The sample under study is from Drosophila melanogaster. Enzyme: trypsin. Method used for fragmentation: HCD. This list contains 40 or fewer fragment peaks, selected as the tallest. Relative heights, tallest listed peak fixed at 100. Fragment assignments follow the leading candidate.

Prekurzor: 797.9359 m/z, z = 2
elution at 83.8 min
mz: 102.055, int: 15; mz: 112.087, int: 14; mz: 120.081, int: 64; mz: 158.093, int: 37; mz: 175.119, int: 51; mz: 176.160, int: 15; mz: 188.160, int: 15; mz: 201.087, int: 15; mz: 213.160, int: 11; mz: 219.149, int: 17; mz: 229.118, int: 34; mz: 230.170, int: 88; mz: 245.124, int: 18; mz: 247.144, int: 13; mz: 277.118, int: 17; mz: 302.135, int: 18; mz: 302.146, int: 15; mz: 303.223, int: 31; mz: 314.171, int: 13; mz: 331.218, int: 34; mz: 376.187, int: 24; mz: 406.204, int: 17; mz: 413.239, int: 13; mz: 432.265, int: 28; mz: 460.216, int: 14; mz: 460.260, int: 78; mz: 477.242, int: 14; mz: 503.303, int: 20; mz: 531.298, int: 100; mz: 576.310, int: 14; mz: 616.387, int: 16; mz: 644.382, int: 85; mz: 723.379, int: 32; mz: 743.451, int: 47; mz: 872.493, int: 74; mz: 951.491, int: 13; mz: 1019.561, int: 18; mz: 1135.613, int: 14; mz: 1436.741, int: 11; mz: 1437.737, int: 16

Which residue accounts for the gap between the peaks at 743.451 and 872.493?
Spacing 129.042 -> glutamate (E), residue mass 129.043.

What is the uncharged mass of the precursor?
In daltons, 1593.857, from (m/z − 1.00728) × 2.

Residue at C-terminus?
R = arginine.

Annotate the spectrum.
E immonium = 102.06 | R-NH3 immonium = 112.09 | F immonium = 120.08 | y1-NH3 = 158.09 | y1 = 175.12 | internal EA = 201.09 | internal IV = 213.16 | internal FV-CO = 219.15 | internal VE = 229.12 | cleaved tag = 230.17 | y2-NH3 = 245.12 | internal FV = 247.14 | internal EF = 277.12 | y3-NH3 = 302.15 | a1 = 303.22 | internal EAI = 314.17 | b1 = 331.22 | internal VEF = 376.19 | y4 = 406.20 | internal EAIV = 413.24 | a2 = 432.27 | y5-NH3 = 460.22 | b2 = 460.26 | y5 = 477.24 | a3 = 503.30 | b3 = 531.30 | y6 = 576.31 | a4 = 616.39 | b4 = 644.38 | y7 = 723.38 | b5 = 743.45 | b6 = 872.49 | y9 = 951.49 | b7 = 1019.56 | y11 = 1135.61

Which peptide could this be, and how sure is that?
{"(tmt)-TEAIVEFVASGSR": "high, 99%"}

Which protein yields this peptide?
Staphylococcal nuclease domain-containing protein 1 (Tudor-SN, Q9W0S7), residues 537 to 549.